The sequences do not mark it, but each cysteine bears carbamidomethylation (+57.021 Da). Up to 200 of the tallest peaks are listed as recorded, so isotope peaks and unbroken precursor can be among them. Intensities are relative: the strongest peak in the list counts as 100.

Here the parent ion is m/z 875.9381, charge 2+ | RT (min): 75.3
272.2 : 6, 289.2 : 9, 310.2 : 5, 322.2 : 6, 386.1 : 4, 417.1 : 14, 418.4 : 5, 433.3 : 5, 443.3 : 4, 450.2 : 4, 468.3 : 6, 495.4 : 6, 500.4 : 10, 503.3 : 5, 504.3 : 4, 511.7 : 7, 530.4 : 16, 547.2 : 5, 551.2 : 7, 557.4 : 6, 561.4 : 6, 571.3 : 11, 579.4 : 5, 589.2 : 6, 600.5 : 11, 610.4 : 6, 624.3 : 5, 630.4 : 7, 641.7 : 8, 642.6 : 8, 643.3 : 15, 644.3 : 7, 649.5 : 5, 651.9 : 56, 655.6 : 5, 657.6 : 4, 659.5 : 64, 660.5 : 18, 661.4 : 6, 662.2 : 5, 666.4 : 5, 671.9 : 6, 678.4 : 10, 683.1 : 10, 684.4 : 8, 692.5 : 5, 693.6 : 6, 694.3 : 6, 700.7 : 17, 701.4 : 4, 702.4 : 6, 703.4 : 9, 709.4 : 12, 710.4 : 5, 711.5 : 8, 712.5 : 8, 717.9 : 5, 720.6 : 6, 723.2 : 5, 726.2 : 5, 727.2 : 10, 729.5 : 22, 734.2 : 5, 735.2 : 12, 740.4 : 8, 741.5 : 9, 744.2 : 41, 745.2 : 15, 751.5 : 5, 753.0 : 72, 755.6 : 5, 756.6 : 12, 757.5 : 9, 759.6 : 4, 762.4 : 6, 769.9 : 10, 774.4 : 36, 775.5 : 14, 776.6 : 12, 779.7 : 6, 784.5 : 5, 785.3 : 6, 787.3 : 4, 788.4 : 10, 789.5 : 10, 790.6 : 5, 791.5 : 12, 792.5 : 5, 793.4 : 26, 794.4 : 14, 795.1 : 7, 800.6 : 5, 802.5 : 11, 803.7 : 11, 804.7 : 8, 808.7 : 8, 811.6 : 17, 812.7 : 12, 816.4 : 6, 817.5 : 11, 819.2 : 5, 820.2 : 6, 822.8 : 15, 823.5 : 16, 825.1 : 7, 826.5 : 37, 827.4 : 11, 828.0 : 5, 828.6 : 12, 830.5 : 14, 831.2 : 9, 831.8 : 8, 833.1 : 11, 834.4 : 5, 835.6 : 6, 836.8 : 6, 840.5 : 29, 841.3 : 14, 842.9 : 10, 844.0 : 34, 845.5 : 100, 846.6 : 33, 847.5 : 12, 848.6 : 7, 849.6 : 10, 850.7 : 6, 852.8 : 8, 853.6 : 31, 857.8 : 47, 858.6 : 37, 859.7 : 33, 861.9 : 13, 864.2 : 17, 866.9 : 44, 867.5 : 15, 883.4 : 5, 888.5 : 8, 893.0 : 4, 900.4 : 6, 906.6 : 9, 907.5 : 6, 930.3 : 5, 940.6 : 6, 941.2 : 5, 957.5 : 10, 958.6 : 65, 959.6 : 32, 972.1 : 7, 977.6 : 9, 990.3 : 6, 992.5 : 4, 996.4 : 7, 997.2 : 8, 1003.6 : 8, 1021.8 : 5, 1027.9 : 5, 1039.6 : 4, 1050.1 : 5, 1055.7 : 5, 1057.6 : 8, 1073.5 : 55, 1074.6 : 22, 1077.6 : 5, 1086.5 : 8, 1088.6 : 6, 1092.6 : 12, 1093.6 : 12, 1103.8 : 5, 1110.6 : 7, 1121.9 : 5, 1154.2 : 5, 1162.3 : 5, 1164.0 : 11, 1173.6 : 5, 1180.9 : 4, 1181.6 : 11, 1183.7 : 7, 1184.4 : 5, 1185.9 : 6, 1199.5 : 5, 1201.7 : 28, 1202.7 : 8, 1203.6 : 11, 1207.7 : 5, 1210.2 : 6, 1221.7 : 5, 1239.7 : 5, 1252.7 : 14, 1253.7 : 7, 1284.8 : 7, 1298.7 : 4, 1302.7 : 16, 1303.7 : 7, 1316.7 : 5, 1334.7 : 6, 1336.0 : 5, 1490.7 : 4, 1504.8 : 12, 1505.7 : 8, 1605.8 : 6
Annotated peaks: y2-NH3 = 272.2, y2 = 289.2, y4 = 530.4, y11++ = 651.9, y5 = 659.5, b6 = 678.4, y12++ = 709.4, y13++ = 753.0, y6 = 774.4, y6 13C = 775.5, b7 = 793.4, b7 13C = 794.4, y14++ = 826.5, y7 = 845.5, y7 13C = 846.6, prec-H2O++ = 866.9, b8-H2O = 888.5, b8 = 906.6, b8 13C = 907.5, y8-H2O = 940.6, y8 = 958.6, y8 13C = 959.6, b9 = 977.6, y9 = 1073.5, b10 = 1092.6, y10-H2O = 1183.7, y10 = 1201.7, y10 13C = 1202.7, b11-H2O = 1203.6, y11-H2O = 1284.8, y11 = 1302.7, y11 13C = 1303.7, b12-H2O = 1316.7, b12 = 1334.7, y13 = 1504.8, y13 13C = 1505.7
Best candidate: VFSDTQDIADELKNR (confidence 99%)
Chemical formula: C74H119N21O28
Precursor error: +4.7 ppm
Bond coverage: 13 of 14
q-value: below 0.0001
Protein: Cell division protein SepF (sepF, A6QG89)
Precursor neutral mass: 1749.862 Da
Residues the ladder does not order: N14-R15

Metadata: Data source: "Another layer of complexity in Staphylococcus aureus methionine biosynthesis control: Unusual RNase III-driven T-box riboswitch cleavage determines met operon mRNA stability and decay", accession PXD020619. The sample material stems from Staphylococcus aureus subsp. aureus str. Newman. Conditions of this sample: strain: Newman; material: cells; medium: chemically defined medium without methionine; treatment: methionine addition after methionine deprivation; dose: 10 mM methionine; time: 60 min after methionine addition; method: Orbitrap Elite, label-free. Proteolysis was carried out with trypsin. For these spectra the fragmentation method was CID. Fragments were measured at unit resolution, so match them within 0.5 m/z.